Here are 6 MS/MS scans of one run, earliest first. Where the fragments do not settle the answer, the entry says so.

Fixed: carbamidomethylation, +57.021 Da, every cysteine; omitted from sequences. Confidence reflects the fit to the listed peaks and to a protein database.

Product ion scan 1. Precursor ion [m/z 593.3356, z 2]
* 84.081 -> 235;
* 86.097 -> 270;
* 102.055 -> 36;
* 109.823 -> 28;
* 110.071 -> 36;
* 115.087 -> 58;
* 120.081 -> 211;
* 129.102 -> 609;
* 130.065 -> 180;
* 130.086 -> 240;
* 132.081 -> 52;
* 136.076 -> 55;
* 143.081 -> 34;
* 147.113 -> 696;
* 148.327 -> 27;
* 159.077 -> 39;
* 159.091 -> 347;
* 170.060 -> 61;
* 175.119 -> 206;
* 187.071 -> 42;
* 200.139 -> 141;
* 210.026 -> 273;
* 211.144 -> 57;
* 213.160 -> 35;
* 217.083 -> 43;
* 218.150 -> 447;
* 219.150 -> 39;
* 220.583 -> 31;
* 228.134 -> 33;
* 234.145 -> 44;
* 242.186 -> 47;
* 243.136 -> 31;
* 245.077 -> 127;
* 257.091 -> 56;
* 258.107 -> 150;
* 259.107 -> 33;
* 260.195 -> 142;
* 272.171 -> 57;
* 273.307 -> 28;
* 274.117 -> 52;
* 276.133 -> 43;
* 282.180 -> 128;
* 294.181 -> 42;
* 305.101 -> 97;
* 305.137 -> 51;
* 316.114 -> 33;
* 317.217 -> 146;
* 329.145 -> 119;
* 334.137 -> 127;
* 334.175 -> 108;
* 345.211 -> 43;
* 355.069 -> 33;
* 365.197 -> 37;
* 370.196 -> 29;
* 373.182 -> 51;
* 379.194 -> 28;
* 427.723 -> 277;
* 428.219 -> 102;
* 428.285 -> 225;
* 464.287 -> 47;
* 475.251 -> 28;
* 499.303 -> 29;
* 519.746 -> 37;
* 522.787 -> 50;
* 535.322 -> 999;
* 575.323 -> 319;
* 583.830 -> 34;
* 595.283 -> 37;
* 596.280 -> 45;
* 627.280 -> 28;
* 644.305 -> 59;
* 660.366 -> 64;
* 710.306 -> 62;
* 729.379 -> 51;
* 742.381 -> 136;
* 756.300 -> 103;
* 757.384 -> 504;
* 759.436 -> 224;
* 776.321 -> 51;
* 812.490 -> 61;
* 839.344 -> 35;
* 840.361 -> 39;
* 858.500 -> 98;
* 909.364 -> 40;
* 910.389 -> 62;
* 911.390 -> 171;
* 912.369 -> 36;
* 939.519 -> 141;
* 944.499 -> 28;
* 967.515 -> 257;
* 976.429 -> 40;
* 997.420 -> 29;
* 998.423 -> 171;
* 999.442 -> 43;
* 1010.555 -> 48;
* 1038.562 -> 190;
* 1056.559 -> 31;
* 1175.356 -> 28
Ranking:
1) DTRPSSLPLAK with an M+1 precursor [0.99]
Theoretical neutral mass: 1183.6561 Da
Protein match: Phosphoacetylglucosamine mutase (PSYICH_LOCUS7541, A0A9P0CVJ6)
Stretches of unproven order: P4-S6
Labelled peaks: 84.081 is imm. K-NH3, 86.097 is imm. L/I, 129.102 is y1-H2O, 130.086 is y1-NH3, 147.113 is y1, 200.139 is y2-H2O, 217.083 is b2, 218.150 is y2, 282.180 is int. PLA, 370.196 is b7-H2O^2, 373.182 is b3, 379.194 is b7^2, 427.723 is b8^2, 428.285 is y4, 475.251 is b9-H2O^2, 535.322 is y10^2, 583.830 is precursor-H2O^2, 627.280 is b6-NH3, 644.305 is b6, 757.384 is b7, 812.490 is y8, 967.515 is b9, 1038.562 is b10

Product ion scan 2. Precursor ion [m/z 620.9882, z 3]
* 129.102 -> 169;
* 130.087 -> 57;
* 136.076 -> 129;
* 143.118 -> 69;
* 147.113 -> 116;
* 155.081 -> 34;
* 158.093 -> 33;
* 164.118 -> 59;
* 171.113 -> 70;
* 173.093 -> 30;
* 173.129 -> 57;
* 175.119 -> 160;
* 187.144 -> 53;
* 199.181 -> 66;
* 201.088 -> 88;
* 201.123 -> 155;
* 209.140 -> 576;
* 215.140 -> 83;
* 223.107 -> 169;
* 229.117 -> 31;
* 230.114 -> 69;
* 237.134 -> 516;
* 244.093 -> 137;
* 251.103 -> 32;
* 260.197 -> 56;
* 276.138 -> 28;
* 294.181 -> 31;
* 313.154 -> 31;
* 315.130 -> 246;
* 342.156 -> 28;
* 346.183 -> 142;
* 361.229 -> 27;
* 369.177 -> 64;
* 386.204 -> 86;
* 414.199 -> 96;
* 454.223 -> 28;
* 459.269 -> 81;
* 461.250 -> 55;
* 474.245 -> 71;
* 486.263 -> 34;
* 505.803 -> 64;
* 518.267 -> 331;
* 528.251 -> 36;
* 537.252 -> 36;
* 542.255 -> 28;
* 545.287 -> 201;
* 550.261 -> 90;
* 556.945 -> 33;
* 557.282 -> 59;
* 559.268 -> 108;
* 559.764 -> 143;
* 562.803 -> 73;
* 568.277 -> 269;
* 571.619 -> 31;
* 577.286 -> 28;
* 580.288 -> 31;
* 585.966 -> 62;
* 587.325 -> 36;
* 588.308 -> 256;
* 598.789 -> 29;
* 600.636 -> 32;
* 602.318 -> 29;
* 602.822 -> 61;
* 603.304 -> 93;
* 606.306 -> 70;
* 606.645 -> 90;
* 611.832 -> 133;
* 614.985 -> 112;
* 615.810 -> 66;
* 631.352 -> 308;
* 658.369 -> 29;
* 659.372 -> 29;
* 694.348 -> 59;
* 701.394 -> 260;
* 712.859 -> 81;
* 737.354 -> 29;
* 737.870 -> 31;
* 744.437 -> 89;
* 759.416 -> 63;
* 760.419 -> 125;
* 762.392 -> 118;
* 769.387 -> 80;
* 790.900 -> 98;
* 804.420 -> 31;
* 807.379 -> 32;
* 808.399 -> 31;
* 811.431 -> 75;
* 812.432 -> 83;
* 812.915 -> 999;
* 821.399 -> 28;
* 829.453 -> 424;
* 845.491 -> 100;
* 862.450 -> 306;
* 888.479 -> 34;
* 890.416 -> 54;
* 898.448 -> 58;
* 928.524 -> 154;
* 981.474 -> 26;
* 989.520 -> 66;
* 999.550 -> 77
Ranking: not identified

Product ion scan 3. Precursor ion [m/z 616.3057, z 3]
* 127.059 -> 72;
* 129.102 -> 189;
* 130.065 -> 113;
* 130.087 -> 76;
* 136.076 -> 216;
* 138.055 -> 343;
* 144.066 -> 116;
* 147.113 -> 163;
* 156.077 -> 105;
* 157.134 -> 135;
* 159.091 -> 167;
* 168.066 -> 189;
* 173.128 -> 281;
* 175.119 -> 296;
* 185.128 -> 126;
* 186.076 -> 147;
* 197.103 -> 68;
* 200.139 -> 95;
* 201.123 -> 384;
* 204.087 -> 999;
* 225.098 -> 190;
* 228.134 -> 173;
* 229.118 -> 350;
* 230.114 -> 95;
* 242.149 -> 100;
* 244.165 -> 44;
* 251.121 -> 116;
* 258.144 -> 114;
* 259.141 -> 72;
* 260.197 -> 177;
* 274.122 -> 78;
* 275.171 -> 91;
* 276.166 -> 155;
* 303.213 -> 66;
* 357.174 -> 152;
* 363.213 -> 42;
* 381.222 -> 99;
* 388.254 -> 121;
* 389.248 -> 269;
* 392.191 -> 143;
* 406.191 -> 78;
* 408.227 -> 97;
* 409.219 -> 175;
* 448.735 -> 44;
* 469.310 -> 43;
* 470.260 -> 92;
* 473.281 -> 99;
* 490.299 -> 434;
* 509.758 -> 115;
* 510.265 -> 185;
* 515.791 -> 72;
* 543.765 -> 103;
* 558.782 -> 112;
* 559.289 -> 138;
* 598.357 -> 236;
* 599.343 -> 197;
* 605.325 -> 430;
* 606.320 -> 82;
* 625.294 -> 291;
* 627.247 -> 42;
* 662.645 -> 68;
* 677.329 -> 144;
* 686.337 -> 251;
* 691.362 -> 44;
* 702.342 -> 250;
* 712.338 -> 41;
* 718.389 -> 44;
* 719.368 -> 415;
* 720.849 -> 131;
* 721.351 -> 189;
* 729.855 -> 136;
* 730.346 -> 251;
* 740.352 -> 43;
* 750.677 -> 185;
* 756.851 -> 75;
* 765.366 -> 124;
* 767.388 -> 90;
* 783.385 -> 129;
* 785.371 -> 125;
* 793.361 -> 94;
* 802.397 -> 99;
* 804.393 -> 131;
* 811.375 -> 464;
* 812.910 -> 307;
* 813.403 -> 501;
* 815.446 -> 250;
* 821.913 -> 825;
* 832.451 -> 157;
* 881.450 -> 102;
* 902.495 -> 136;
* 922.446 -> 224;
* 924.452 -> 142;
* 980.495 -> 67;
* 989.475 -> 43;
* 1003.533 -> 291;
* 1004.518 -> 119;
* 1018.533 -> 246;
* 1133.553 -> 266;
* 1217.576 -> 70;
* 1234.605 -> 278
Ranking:
1) LASHTDWINDTITRNS with an M+3 precursor [0.85]
Theoretical neutral mass: 1842.8860 Da
Protein match: Peptidase S1 domain-containing protein (PSYICH_LOCUS1643, A0A9P0CAT5)
Stretches of unproven order: L1-A2, S3-H4, N9-D10, T11-R14, N15-S16
Labelled peaks: 157.134 is a2, 159.091 is imm. W, 185.128 is b2, 244.165 is a3, 381.222 is a4, 406.191 is b7^2, 409.219 is b4, 510.265 is b5, 625.294 is b6, 691.362 is y6, 793.361 is b7-H2O, 804.393 is b14-NH3^2, 811.375 is b7, 812.910 is b14^2, 922.446 is precursor^2, 924.452 is b8

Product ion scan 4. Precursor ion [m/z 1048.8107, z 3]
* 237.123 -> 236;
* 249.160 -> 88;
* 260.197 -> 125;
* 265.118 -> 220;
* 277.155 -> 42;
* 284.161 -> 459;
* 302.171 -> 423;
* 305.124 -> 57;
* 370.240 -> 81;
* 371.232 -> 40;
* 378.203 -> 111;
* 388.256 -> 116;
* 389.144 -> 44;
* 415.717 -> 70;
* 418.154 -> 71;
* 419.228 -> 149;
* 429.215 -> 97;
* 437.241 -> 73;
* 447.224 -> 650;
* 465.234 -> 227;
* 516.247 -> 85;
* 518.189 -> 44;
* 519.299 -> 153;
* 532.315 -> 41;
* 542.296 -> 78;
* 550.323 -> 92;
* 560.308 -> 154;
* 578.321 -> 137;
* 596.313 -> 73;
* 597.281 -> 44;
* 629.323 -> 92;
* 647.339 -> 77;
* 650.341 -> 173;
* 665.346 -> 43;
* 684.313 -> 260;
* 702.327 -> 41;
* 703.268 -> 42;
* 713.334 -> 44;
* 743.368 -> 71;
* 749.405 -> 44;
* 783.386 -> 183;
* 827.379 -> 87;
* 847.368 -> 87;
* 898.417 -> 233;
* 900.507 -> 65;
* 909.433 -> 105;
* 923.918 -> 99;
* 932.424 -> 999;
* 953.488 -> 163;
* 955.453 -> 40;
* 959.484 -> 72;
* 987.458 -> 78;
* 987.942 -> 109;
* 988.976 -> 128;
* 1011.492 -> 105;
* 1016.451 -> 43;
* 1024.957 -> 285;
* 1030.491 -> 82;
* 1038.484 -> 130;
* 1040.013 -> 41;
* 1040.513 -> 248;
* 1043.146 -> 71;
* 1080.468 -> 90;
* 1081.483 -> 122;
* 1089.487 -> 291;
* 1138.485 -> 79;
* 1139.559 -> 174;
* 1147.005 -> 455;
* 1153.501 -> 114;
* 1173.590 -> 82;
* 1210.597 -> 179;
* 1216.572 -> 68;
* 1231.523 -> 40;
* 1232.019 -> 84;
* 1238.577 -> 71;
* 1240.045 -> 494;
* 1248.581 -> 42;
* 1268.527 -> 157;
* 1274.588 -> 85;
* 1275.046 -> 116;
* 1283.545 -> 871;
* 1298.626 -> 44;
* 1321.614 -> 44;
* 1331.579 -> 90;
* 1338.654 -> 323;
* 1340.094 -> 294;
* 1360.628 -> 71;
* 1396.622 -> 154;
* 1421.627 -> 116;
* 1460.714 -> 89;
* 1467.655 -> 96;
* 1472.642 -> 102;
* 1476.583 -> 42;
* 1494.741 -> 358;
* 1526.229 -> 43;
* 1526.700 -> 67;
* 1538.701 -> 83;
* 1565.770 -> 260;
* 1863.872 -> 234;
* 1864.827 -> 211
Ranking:
1) SLTYLSWDEGQPNNAAKDDECVMMQIK with an M+1 precursor [0.99]
Theoretical neutral mass: 3142.4046 Da
Protein match: C-type lectin domain-containing protein (PSYICH_LOCUS13398, A0A9P0D610)
Stretches of unproven order: S1-T3, G10-Q11, P12-N14, I26-K27
Labelled peaks: 237.123 is int. TY-CO, 249.160 is int. YL-CO, 260.197 is y2, 265.118 is int. TY, 277.155 is int. YL, 284.161 is b3-H2O, 302.171 is b3, 371.232 is y3-NH3, 378.203 is int. LTY, 388.256 is y3, 389.144 is int. SWD, 437.241 is a4, 447.224 is b4-H2O, 465.234 is b4, 518.189 is int. SWDE, 519.299 is y4, 550.323 is a5, 560.308 is b5-H2O, 578.321 is b5, 596.313 is int. PNNAAK, 647.339 is b6-H2O, 650.341 is y5, 665.346 is b6, 749.405 is y6, 909.433 is y7, 923.918 is y16-NH3^2, 932.424 is y16^2, 987.458 is b18-NH3^2, 987.942 is y17-NH3^2, 1016.451 is y18-NH3^2, 1024.957 is y18^2, 1038.484 is y8, 1080.468 is y19-H2O^2, 1089.487 is y19^2, 1138.485 is y20-NH3^2, 1147.005 is y20^2, 1153.501 is y9, 1231.523 is y21-NH3^2, 1232.019 is y21-NH3^2 isotope, 1240.045 is y21^2, 1268.527 is y10, 1275.046 is y22-NH3^2, 1283.545 is y22^2, 1331.579 is y23-NH3^2, 1340.094 is y23^2, 1360.628 is b12-NH3, 1396.622 is y11, 1421.627 is y24^2, 1467.655 is y12, 1538.701 is y13, 1863.872 is y16

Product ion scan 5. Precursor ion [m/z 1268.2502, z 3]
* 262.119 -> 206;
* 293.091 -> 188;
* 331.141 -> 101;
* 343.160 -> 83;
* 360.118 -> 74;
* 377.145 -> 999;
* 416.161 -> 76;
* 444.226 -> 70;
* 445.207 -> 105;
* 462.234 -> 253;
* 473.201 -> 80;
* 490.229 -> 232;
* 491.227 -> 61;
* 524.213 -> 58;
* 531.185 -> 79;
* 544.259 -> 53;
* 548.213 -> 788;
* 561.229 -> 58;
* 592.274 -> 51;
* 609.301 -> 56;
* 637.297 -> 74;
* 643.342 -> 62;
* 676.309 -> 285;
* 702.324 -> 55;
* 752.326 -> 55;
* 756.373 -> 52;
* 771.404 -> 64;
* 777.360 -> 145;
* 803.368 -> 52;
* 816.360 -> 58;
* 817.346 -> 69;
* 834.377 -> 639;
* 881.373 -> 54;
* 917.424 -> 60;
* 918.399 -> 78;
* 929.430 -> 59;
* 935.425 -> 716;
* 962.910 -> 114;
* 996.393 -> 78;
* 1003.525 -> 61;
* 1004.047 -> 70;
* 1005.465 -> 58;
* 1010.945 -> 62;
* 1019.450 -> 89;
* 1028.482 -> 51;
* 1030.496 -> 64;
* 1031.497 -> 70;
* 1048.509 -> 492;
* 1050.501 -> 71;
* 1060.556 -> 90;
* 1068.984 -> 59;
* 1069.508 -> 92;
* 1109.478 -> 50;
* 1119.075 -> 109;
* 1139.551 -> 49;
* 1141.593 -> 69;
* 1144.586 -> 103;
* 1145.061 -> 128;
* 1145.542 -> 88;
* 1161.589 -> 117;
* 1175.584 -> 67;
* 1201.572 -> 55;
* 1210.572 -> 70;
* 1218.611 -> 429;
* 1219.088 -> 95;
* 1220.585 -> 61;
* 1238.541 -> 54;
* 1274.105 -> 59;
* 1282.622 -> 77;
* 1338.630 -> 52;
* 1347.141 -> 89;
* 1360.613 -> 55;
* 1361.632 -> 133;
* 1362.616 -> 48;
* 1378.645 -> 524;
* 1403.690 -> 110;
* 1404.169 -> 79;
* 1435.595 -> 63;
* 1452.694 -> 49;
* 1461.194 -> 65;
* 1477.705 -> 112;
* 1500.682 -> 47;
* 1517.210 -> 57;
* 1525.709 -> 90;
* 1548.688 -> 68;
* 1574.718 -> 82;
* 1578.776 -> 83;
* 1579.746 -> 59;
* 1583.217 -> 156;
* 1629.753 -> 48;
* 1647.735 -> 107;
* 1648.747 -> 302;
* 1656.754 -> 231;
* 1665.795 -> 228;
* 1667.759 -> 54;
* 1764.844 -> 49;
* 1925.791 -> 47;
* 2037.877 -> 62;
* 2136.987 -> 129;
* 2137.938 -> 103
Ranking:
1) FNDIFDEDLEQSAREDLVSTVCGLLTGTKPSACN with an M+1 precursor [0.90]
Theoretical neutral mass: 3800.7509 Da
Protein match: Gamma-interferon-inducible lysosomal thiol reductase (PSYICH_LOCUS1047, A0A9P0CEF3)
Stretches of unproven order: F1-N2, Q11-A13, R14-D16, P30-A32, C33-N34
Labelled peaks: 262.119 is b2, 293.091 is y2, 331.141 is int. CGL, 343.160 is int. NDI, 360.118 is b3-NH3, 377.145 is b3, 416.161 is int. PSAC, 444.226 is int. CGLL, 462.234 is a4, 473.201 is b4-NH3, 490.229 is b4, 531.185 is y5-NH3, 548.213 is y5, 609.301 is a5, 637.297 is b5, 676.309 is y6, 752.326 is b6, 777.360 is y7, 816.360 is y8-H2O, 817.346 is y8-NH3, 834.377 is y8, 881.373 is b7, 917.424 is y9-H2O, 918.399 is y9-NH3, 935.425 is y9, 962.910 is b16^2, 996.393 is b8, 1010.945 is b17-NH3^2, 1019.450 is b17^2, 1030.496 is y10-H2O, 1031.497 is y10-NH3, 1048.509 is y10, 1068.984 is b18^2, 1109.478 is b9, 1139.551 is y21^2, 1161.589 is y11, 1201.572 is y12-NH3, 1218.611 is y12, 1274.105 is y24-NH3^2, 1282.622 is y24^2, 1338.630 is y25-NH3^2, 1347.141 is y25^2, 1360.613 is y13-H2O, 1361.632 is y13-NH3, 1378.645 is y13, 1403.690 is y26^2, 1435.595 is b12-H2O, 1452.694 is y27-NH3^2, 1461.194 is y27^2, 1477.705 is y14, 1517.210 is y28-NH3^2, 1525.709 is y28^2, 1574.718 is y29-NH3^2, 1578.776 is y15, 1583.217 is y29^2, 1648.747 is y16-NH3, 1656.754 is y30^2, 1665.795 is y16, 1764.844 is y17, 2037.877 is b17, 2136.987 is b18

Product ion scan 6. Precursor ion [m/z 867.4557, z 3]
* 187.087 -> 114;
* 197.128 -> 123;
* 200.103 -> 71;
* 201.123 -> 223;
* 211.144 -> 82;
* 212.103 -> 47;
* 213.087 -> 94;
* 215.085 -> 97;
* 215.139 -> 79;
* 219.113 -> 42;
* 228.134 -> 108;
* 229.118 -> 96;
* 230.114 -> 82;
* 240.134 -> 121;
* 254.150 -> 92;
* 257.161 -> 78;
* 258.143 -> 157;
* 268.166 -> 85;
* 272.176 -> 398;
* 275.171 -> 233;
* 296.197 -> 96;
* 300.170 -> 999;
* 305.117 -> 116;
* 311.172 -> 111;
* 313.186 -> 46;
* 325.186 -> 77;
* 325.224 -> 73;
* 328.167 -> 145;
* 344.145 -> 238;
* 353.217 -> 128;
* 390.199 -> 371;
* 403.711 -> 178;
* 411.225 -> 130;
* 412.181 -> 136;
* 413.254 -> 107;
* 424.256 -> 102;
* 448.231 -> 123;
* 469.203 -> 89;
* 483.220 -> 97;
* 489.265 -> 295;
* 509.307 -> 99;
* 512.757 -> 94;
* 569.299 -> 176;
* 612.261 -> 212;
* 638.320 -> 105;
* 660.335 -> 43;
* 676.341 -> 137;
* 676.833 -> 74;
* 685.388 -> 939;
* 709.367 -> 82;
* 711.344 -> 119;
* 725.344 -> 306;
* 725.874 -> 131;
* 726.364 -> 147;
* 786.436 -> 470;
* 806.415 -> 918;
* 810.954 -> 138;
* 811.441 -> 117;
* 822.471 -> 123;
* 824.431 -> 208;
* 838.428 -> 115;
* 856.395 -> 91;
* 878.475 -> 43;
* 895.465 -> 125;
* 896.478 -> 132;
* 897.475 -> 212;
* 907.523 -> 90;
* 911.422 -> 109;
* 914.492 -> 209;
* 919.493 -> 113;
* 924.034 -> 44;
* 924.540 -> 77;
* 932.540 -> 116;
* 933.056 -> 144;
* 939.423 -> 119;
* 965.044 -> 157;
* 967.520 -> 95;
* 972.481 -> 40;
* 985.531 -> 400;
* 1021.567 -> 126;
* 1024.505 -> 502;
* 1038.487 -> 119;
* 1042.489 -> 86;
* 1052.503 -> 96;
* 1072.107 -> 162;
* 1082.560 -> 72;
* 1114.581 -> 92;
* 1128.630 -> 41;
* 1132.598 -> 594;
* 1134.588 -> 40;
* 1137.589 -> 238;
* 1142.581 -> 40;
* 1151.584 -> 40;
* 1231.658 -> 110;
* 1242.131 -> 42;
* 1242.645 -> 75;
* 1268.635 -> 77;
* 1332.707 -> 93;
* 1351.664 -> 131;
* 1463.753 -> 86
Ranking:
1) IWISN(-17.03)GGLAEIMTVFAQTPVVDQK [0.70]
Labelled peaks: 187.087 is y3-NH3^2, 197.128 is int. PV, 200.103 is int. AQ, 201.123 is int. IS, 212.103 is int. QT-H2O, 219.113 is int. FA, 228.134 is int. GGL, 230.114 is int. QT, 257.161 is y2-H2O, 258.143 is y2-NH3, 272.176 is a2, 275.171 is y2, 296.197 is int. PVV, 300.170 is b2, 390.199 is y3, 411.225 is int. PVVD, 413.254 is b3, 489.265 is y4, 685.388 is y6, 711.344 is b7, 786.436 is y7, 806.415 is b8-H2O, 824.431 is b8, 895.465 is b9, 896.478 is y8-H2O, 897.475 is y8-NH3, 914.492 is y8, 967.520 is y9-H2O, 985.531 is y9, 1024.505 is b10, 1114.581 is y10-H2O, 1132.598 is y10, 1137.589 is b11, 1142.581 is y22-NH3^2, 1231.658 is y11, 1268.635 is b12, 1332.707 is y12, 1351.664 is b13-H2O, 1463.753 is y13

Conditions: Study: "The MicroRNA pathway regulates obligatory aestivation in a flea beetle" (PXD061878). Biological source: Psylliodes chrysocephalus. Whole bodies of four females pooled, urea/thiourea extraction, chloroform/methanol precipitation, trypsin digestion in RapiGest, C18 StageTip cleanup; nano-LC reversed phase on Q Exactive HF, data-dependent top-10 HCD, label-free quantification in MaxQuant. Experimental condition: material: whole body, adult females (pool of 4). The sample was digested using trypsin. The data were collected using HCD fragmentation.